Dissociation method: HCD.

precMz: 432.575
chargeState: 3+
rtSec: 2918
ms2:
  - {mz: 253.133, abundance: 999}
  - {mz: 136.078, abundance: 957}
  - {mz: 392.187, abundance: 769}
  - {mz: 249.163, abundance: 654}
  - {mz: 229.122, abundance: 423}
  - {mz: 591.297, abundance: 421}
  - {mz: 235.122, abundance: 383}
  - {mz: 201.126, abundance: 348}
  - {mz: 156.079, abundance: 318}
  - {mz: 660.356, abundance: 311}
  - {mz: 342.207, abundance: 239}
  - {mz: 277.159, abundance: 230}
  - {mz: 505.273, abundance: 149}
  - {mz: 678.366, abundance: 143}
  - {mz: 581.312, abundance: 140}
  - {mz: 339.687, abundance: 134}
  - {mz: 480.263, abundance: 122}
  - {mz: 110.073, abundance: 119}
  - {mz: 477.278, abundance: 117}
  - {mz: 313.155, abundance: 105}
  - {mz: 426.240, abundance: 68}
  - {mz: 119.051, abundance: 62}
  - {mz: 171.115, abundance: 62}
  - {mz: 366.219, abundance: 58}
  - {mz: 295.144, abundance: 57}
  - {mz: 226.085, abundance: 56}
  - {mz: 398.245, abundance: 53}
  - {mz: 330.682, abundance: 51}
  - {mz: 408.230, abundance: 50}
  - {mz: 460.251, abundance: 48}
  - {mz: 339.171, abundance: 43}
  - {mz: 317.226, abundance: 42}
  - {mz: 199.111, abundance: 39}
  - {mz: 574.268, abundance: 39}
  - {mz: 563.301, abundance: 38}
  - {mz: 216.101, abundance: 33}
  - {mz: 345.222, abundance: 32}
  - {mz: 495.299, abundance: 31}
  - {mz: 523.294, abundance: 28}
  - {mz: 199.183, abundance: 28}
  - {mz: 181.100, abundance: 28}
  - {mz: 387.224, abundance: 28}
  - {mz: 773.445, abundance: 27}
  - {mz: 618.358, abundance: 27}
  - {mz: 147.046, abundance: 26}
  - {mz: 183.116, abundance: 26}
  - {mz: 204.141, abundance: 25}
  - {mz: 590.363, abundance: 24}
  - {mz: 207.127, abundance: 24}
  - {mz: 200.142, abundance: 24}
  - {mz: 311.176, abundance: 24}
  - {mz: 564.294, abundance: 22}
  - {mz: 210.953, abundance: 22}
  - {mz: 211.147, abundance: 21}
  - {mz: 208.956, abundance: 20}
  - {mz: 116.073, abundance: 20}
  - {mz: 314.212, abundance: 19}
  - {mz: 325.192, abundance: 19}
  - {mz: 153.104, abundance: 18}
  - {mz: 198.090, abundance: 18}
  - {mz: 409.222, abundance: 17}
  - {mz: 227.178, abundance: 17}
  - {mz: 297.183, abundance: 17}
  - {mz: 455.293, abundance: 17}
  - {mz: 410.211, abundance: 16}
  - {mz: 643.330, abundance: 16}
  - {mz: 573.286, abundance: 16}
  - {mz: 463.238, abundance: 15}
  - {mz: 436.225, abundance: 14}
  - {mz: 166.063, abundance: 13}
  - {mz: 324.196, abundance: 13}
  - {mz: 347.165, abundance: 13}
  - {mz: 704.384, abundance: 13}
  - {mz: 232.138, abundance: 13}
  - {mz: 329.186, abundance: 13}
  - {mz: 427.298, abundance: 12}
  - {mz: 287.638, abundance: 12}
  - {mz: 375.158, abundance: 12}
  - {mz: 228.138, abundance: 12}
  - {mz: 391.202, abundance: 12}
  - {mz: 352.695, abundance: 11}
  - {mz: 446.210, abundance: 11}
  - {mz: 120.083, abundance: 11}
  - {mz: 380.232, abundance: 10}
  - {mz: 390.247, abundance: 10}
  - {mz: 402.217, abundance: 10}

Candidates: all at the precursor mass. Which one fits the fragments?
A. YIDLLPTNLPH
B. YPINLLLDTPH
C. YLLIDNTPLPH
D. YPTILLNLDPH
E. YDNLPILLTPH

A
Series b and y, matched ions: 11 for A, 2 for B, 8 for C, 2 for D and 2 for E.

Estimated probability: 99%
Marked peaks:
253.13 → y2
136.08 → imm. Y
392.19 → b3
249.16 → a2
229.12 → internal ID
235.12 → y2-H2O
201.13 → internal ID-CO
156.08 → y1
660.36 → y6-H2O
342.21 → internal IDL
277.16 → b2
505.27 → b4
678.37 → y6
581.31 → y5
339.69 → y6 2+
480.26 → y4
110.07 → imm. H
477.28 → a4
313.16 → internal PTN
426.24 → internal LPTN
171.12 → internal PT-CO
366.22 → y3
295.14 → internal PTN-H2O
330.68 → y6-H2O 2+
199.11 → internal PT
563.30 → y5-H2O
216.10 → internal TN
523.29 → internal PTNLP
199.18 → internal LL-CO
181.10 → internal PT-H2O
387.22 → y7-H2O 2+
773.45 → y7-H2O
618.36 → b5
590.36 → a5
200.14 → internal NL-CO
311.18 → internal TNL-H2O
211.15 → internal LP
325.19 → internal NLP
198.09 → internal TN-H2O
227.18 → internal LL
455.29 → internal IDLL
463.24 → y4-NH3
329.19 → internal TNL
228.14 → internal NL